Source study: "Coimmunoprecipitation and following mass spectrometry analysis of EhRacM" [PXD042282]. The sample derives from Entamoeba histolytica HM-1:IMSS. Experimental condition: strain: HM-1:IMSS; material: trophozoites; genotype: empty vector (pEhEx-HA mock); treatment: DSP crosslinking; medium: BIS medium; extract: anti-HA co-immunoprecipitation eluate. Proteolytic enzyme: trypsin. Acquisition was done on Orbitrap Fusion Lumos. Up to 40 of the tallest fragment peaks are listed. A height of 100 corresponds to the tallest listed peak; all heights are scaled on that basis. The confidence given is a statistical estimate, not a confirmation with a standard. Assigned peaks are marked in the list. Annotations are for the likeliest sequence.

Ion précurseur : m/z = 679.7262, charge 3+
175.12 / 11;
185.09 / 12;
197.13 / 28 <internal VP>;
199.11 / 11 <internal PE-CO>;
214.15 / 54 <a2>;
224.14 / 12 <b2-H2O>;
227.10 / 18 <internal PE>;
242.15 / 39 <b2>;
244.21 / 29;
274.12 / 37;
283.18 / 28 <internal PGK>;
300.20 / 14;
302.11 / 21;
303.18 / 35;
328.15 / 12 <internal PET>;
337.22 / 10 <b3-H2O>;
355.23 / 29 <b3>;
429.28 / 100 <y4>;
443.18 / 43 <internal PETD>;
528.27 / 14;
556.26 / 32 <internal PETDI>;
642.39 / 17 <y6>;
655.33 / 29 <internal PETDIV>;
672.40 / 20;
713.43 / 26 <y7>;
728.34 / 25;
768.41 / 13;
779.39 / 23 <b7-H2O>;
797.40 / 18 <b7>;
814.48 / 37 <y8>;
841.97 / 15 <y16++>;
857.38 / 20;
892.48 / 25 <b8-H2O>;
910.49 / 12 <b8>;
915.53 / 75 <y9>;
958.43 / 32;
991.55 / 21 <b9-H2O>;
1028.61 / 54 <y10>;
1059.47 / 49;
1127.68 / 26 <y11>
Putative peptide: QLLPETDIVITTANVPGKK
Probability: 99%
Other candidates: none found
Modified residues: none | Chemical formula: C91H157N23O29 | Bonds covered: 10 of 18